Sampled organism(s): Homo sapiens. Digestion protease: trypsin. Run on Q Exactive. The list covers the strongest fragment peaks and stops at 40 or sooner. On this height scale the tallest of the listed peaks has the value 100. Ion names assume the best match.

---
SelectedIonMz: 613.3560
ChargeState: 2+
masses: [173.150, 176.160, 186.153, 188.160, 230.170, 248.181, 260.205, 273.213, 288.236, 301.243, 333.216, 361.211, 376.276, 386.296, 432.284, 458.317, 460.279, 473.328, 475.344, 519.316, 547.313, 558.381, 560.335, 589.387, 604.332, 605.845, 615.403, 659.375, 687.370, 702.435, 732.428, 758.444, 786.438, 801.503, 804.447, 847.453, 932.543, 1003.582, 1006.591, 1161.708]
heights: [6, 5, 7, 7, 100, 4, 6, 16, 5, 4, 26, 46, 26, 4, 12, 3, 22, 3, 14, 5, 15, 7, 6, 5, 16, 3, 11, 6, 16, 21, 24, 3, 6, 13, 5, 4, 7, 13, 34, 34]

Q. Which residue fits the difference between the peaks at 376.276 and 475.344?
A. A difference of 99.068 is observed; it matches valine (V), residue mass 99.068.

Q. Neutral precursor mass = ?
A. 1224.697 Da, found by subtracting 1.00728 from the m/z and multiplying the difference by 2.

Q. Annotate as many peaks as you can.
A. 230.170 (tag ion); 333.216 (a1); 361.211 (b1); 376.276 (y1); 432.284 (a2); 458.317 (y2-NH3); 460.279 (b2); 475.344 (y2); 519.316 (a3); 547.313 (b3); 558.381 (y3-CH4SO); 604.332 (b4); 615.403 (y4-CH4SO); 687.370 (b5-CH4SO); 702.435 (y5-CH4SO); 786.438 (b6-CH4SO); 801.503 (y6-CH4SO)

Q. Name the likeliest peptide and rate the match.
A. {"[TMT6plex]-MVSGM[Oxidation]VK[TMT6plex]": "99%"}

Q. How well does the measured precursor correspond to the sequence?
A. Using the theoretical m/z of 613.3561, one obtains an error of -0.1 ppm.

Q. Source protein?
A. Lysine--tRNA ligase (KARS1, Q15046), residues 357 to 363.

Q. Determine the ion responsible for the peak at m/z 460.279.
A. m/z 460.279 represents b2, namely the first 2 residues (MV), charge 1+.

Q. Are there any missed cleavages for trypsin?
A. No missed sites.